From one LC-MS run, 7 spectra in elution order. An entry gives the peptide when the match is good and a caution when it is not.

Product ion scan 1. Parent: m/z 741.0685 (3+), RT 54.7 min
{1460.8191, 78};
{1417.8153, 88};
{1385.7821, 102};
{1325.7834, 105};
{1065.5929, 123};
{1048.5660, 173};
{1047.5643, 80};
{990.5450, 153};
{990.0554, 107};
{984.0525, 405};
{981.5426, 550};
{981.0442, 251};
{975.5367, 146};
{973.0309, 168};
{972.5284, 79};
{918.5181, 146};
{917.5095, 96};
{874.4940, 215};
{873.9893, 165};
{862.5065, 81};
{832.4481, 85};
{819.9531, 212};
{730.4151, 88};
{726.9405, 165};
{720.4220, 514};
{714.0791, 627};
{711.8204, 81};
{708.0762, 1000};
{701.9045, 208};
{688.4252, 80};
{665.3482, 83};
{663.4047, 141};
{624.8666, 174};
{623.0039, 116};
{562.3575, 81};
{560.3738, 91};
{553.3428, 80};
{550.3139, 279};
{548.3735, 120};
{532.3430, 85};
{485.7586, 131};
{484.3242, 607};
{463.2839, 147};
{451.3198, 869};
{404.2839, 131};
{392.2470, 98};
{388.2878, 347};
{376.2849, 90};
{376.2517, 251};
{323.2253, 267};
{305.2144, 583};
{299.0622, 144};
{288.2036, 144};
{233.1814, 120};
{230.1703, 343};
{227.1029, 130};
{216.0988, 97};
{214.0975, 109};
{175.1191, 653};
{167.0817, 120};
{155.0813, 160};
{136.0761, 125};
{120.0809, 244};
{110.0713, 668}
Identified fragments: 175.1191 y1; 288.2036 y2; 305.2144 whole tag; 376.2517 b1; 463.2839 b2; 484.3242 y4; 550.3139 b3; 553.3428 y5-H3PO4; 663.4047 b4; 720.4220 b5; 874.4940 b7; 917.5095 b17-H3PO4++
Ranked matches:
#1 [TMTpro]-ASSLGPGPGELAARS[Phospho]PVLR isolated at M+2 | 99%
Formula: C87[13C]7H161N26[15N]2O31P
Cleavages seen: 9 of 18

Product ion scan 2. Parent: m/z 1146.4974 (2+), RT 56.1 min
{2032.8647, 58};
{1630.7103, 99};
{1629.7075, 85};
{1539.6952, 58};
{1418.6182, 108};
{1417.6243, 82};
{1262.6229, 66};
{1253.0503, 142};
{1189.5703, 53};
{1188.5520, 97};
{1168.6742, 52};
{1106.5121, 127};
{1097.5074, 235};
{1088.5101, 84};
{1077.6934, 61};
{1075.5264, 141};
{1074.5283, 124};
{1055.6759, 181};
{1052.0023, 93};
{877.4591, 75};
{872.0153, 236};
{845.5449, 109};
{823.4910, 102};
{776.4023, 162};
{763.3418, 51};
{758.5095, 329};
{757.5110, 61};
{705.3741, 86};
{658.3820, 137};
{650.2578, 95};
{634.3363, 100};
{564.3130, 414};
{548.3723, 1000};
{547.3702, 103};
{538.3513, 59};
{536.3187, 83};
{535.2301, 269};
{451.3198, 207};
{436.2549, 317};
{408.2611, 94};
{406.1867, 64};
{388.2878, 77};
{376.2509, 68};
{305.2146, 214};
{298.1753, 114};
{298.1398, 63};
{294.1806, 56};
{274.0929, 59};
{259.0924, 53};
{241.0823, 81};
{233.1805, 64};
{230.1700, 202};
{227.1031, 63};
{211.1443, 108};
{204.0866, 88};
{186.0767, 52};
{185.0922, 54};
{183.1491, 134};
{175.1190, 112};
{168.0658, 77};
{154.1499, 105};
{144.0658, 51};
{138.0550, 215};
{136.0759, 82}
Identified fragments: 175.1190 y1; 305.2146 whole tag; 406.1867 y3; 408.2611 a1; 436.2549 b1; 535.2301 y4; 536.3187 a2; 564.3130 b2; 650.2578 y5; 763.3418 y6; 1074.5283 y9; 1075.5264 y9 M+1; 1417.6243 y12-H3PO4; 1418.6182 y12-H3PO4 M+1; 1629.7075 y14-H3PO4; 1630.7103 y14-H3PO4 M+1
Ranked matches:
#1 [TMTpro]-MQPDC[Carbamidomethyl]S[Phospho]NPLTLDEC[Carbamidomethyl]AR isolated at M+1 | 99%
Formula: C83[13C]7H149N24[15N]2O35PS3
Cleavages seen: 8 of 15

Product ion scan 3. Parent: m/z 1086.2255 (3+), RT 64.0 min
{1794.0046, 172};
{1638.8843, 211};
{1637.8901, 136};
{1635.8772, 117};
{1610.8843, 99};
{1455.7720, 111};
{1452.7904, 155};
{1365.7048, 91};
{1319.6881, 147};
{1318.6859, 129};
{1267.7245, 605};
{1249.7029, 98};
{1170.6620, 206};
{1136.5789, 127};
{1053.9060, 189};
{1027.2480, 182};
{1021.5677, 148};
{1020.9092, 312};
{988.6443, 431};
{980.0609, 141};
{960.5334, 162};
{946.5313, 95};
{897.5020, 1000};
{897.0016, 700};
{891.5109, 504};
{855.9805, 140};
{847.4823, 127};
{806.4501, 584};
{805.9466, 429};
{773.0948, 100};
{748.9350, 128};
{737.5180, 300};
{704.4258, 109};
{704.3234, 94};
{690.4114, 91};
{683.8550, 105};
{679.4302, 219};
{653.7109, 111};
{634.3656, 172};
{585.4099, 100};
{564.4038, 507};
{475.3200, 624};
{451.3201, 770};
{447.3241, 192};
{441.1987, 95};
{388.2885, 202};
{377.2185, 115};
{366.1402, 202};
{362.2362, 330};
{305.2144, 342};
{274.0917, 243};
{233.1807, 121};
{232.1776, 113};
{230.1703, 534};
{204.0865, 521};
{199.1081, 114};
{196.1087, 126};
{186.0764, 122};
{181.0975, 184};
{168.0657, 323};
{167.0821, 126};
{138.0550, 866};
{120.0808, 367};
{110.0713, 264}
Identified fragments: 305.2144 whole tag; 362.2362 b1; 441.1987 internal PDDL; 447.3241 a2; 451.3201 y1; 475.3200 b2; 564.4038 y2; 634.3656 y9-H3PO4++; 679.4302 y3; 805.9466 b10++; 806.4501 b10++ M+1; 847.4823 b6; 891.5109 y5; 897.0016 b12-H3PO4++; 897.5020 b12-H3PO4++ M+1; 960.5334 y6-H3PO4; 1170.6620 y8-H3PO4; 1267.7245 y9-H3PO4; 1365.7048 y9; 1610.8843 b10
Ranked matches:
#1 [TMTpro]-GLPSTSSK[TMTpro]EDVT[Phospho]PPLS[Phospho]PDDLK[TMTpro] isolated at M+1 | 99%
Formula: C118[13C]21H232N26[15N]6O51P2
Cleavages seen: 9 of 20

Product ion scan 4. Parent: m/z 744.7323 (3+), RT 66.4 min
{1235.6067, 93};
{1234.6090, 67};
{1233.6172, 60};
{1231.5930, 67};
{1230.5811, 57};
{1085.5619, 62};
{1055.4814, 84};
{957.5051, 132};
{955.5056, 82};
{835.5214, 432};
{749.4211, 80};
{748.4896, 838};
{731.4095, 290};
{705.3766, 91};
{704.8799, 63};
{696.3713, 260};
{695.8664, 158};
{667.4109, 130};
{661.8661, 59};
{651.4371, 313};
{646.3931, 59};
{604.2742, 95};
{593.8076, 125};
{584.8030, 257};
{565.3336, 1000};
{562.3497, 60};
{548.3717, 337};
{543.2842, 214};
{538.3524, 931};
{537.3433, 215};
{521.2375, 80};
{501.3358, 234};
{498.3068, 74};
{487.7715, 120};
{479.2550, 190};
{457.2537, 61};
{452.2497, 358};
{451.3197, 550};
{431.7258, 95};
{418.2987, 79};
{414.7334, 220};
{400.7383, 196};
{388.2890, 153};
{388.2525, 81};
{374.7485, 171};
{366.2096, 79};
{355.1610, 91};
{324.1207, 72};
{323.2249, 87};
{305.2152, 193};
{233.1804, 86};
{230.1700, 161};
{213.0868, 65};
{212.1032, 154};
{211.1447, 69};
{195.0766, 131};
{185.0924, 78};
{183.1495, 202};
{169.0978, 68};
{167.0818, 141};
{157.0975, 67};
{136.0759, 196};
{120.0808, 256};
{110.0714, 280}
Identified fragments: 157.0975 internal SP-CO; 167.0818 internal SP-H2O; 183.1495 internal LP-CO; 185.0924 internal SP; 211.1447 internal LP; 305.2152 whole tag; 355.1610 internal PEQ; 374.7485 y4++; 451.3197 y1; 452.2497 b1; 501.3358 b2-CH4SO; 537.3433 a2; 538.3524 y2; 565.3336 b2; 651.4371 y3; 731.4095 b4-H3PO4; 748.4896 y4; 835.5214 y5; 957.5051 b6-H3PO4; 1055.4814 b6; 1085.5619 b7-H3PO4
Ranked matches:
#1 [TMTpro]-M[Oxidation]LPS[Phospho]PEQTLSPLSK[TMTpro] | 99%
Formula: C83[13C]14H165N18[15N]4O32PS
Cleavages seen: 8 of 13
Peptide ends: one end was not made by the enzyme

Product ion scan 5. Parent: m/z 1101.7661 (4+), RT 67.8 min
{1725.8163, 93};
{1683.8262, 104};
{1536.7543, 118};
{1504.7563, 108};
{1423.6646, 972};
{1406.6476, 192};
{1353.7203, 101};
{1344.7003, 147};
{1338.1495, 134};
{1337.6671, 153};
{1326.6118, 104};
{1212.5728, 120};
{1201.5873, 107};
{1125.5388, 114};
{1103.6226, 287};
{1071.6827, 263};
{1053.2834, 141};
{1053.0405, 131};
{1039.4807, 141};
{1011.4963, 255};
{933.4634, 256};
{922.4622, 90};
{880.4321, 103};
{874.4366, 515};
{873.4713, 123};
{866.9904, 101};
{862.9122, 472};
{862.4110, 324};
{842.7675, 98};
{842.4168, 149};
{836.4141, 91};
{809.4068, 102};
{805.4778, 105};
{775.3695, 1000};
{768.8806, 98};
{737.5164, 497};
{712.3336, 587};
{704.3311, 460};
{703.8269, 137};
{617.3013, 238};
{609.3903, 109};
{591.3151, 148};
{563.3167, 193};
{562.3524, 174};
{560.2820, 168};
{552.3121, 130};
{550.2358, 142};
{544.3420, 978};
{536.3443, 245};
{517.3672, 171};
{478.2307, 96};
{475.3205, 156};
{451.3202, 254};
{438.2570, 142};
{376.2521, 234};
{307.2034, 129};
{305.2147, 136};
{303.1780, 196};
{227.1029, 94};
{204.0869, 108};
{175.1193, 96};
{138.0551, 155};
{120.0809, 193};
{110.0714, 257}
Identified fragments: 110.0714 Imm-H; 120.0809 Imm-F; 175.1193 y1; 303.1780 y3; 305.2147 whole tag; 376.2521 b1; 438.2570 b6-H3PO4++; 475.3205 b2; 544.3420 b3-H3PO4; 550.2358 internal PNSNH; 552.3121 b8-H3PO4++; 560.2820 y6; 617.3013 y7; 703.8269 y15-NH3++; 704.3311 y8; 712.3336 y15++; 768.8806 y16++; 775.3695 y9; 842.4168 y17++; 874.4366 y10; 1011.4963 y11; 1103.6226 b8-H3PO4; 1125.5388 y12; 1201.5873 b8; 1212.5728 y13; 1326.6118 y14; 1337.6671 b10-H2O; 1406.6476 y15-NH3; 1423.6646 y15; 1536.7543 y16; 1683.8262 y17
Ranked matches:
#1 [TMTpro]-AVS[Phospho]PPHLDGPPS[Phospho]PRS[Phospho]PVIGSEVFLPNSNHVASGAGEAGR | 50%
#2 [TMTpro]-AVS[Phospho]PPHLDGPPSPRS[Phospho]PVIGS[Phospho]EVFLPNSNHVASGAGEAGR | 15%
#3 [TMTpro]-AVS[Phospho]PPHLDGPPS[Phospho]PRSPVIGS[Phospho]EVFLPNSNHVASGAGEAGR | 15%
The site of the modification is ambiguous.

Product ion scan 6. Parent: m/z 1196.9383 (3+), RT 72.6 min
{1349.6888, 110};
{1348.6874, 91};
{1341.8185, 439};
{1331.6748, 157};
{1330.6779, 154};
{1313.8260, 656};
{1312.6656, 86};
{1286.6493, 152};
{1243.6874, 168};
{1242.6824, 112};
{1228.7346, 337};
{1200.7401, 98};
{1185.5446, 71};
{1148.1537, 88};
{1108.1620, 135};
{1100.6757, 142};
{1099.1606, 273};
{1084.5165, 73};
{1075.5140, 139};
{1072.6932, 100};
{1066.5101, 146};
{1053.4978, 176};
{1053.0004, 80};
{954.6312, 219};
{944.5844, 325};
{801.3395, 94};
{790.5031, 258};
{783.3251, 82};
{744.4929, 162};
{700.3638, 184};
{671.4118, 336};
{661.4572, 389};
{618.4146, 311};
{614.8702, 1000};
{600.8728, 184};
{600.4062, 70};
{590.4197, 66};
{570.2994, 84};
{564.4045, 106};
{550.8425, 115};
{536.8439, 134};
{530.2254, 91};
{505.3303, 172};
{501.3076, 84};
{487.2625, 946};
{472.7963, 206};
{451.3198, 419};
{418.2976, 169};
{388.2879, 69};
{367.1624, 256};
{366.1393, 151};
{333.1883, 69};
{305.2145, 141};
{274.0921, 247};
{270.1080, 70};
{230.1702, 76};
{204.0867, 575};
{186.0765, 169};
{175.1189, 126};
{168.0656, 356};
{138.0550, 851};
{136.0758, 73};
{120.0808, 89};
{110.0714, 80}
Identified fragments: 120.0808 Imm-F; 136.0758 Imm-Y; 175.1189 y1; 270.1080 internal PGD; 305.2145 whole tag; 333.1883 y3; 367.1624 internal PPGD; 472.7963 b6++; 487.2625 y5; 501.3076 b7++; 530.2254 internal PPGDY; 550.8425 b8++; 570.2994 y6-H3PO4; 614.8702 b9++; 671.4118 b10++; 944.5844 b6; 1100.6757 b8; 1200.7401 a9; 1228.7346 b9; 1313.8260 a10; 1330.6779 y14-H3PO4; 1331.6748 y14-H3PO4 M+1; 1341.8185 b10
Ranked matches:
#1 [TMTpro]-RVVLGDGVQLPPGDYSTTPGGTLFSTT[Phospho]PGGTR isolated at M+1 | 40%
#2 [TMTpro]-RVVLGDGVQLPPGDYSTT[Phospho]PGGTLFSTTPGGTR isolated at M+1 | 20%
#3 [TMTpro]-RVVLGDGVQLPPGDYS[Phospho]TTPGGTLFSTTPGGTR isolated at M+1 | 15%
#4 [TMTpro]-RVVLGDGVQLPPGDY[Phospho]STTPGGTLFSTTPGGTR isolated at M+1 | 5%
The site of the modification is ambiguous.

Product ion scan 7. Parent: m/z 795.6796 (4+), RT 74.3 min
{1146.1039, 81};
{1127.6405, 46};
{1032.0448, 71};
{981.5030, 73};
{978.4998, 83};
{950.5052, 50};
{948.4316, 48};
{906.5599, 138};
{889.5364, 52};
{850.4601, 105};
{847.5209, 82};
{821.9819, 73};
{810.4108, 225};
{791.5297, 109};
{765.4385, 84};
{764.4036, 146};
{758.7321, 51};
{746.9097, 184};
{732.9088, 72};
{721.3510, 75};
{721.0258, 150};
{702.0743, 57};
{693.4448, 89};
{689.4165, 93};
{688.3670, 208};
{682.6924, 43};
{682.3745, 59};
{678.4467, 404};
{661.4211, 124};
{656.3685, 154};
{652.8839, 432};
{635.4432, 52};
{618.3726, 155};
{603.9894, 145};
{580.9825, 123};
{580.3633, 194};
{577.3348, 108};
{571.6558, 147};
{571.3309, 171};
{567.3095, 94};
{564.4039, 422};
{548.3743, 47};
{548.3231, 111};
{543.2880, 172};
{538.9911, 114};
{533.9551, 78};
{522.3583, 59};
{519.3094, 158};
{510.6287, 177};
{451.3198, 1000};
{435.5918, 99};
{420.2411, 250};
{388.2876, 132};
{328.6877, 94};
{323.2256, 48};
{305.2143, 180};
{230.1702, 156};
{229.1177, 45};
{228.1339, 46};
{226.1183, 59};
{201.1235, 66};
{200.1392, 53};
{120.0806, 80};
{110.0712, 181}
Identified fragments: 110.0712 Imm-H; 120.0806 Imm-F; 200.1392 internal LN-CO; 201.1235 internal IS; 226.1183 internal PQ; 228.1339 internal LN; 229.1177 internal DI; 305.2143 whole tag; 328.6877 b3++; 420.2411 b1; 451.3198 y1; 519.3094 b2; 543.2880 b8+++; 564.4039 y2; 580.9825 b9+++; 618.3726 b5++; 652.8839 b6-H3PO4++; 656.3685 b3; 661.4211 y3-NH3; 678.4467 y3; 721.0258 b13+++; 765.4385 b8-H3PO4++; 791.5297 y4; 821.9819 b9-H3PO4++; 889.5364 y5-NH3; 906.5599 y5; 1032.0448 b13-H3PO4++; 1146.1039 b15-H3PO4++
Ranked matches:
#1 [TMTpro]-DVHFK[TMTpro]S[Phospho]PQISMSDIDLNLK[TMTpro] | 99%
Formula: C120[13C]21H231N28[15N]6O43PS
Cleavages seen: 12 of 18
Peptide ends: one end was not made by the enzyme

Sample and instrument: Sample species: Homo sapiens. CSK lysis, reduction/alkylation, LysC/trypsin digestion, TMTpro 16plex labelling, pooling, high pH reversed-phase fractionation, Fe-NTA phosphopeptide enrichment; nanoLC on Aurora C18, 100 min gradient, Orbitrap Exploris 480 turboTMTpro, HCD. The sample: strain: HEC-50B; material: cells; time: 12 days culture; extract: phosphopeptides (Fe-NTA enrichment); mixed conditions: wild type and MAPK14 knockout, 2D monolayer and 3D spheroid; fraction: 1. Digestion of the proteins employed trypsin. Precursors were fragmented using HCD; instrument: Orbitrap Exploris 480.